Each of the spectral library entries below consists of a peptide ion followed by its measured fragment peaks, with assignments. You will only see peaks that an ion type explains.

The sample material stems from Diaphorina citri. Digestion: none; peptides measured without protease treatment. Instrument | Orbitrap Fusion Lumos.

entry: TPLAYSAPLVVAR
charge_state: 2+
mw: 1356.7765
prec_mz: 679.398
mz: [136.076,157.133,169.098,171.113,175.119,183.150,185.129,199.108,211.145,246.156,282.182,294.182,312.192,345.227,355.235,365.220,383.230,445.247,518.299,528.285,546.297,615.318,628.874,629.376,654.432,686.359,725.469,812.501,975.565,1046.603,1159.687]
i: [17,3,4,26,8,22,4,32,21,3,23,15,41,4,8,9,45,5,8,7,8,4,6,8,55,4,31,94,100,78,30]
ann: ["Y immonium","internal LA-CO","internal AP","a2","y1","internal PL-CO","internal LA","b2","internal PL","y2","internal PLA","b3-H2O","b3","y3","a4","b4-H2O","b4","internal PLAY","a5","b5-H2O","b5","b6-H2O","y12++","y12++ 13C","y6","b7-H2O","y7","y8","y9","y10","y11"]
Est. probability: 99%

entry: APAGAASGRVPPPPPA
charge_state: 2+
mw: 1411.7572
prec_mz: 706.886
mz: [141.102,169.097,187.107,226.118,240.134,284.160,294.181,297.155,368.192,381.214,468.256,478.268,516.783,565.309,575.318,613.835,739.386,810.456,838.455,935.509,974.539,1045.573,1129.615]
i: [48,78,48,29,46,65,45,24,21,61,59,31,100,68,52,20,36,48,53,20,22,28,26]
ann: ["a2","b2","y2","internal PAG","b3","y3","internal VPP","b4","b5","y4","b11++","y5","b12++","b13++","y6","b14++","b9","a10","b10","b11","y10","y11","b13"]
Est. probability: 98%